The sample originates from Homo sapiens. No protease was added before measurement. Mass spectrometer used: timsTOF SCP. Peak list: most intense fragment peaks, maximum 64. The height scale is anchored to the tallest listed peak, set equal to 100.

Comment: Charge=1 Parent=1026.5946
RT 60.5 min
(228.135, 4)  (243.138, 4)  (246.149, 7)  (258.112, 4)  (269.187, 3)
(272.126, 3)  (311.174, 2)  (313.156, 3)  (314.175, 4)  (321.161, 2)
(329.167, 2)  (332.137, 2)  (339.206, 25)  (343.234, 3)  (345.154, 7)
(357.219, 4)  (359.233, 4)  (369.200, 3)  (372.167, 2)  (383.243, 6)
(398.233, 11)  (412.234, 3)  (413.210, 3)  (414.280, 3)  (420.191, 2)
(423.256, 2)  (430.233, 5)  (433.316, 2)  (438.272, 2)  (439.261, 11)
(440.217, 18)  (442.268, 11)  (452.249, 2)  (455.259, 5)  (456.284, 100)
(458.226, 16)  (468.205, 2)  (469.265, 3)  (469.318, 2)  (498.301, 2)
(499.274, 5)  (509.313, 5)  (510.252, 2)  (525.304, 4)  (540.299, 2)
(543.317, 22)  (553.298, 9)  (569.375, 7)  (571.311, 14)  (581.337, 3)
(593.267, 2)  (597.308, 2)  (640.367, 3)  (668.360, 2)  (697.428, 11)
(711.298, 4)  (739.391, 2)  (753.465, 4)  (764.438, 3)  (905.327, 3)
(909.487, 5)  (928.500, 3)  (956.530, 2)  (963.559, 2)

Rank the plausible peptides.
SLEAGLPLQV (confidence 98%)

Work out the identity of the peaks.
456.28 → y4
339.21 → internal PLQ
543.32 → a6
440.22 → b5-H2O
458.23 → b5
571.31 → b6
697.43 → y7
553.30 → b6-H2O
246.15 → y2
569.38 → y5
909.49 → b9
430.23 → a5
258.11 → internal EAG
359.23 → y3
314.18 → internal LEA
243.14 → internal LE
228.14 → y2-H2O
640.37 → a7
668.36 → b7
438.27 → y4-H2O

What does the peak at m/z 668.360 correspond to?
Peak at m/z 668.360, assigned b7: the first 7 residues (SLEAGLP), charge 1+.

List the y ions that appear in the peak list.
y2, y3, y4, y5 and y7.

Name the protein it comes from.
Chromogranin-A (CHGA, P10645), residues 402 to 411.

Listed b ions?
b5, b6, b7 and b9.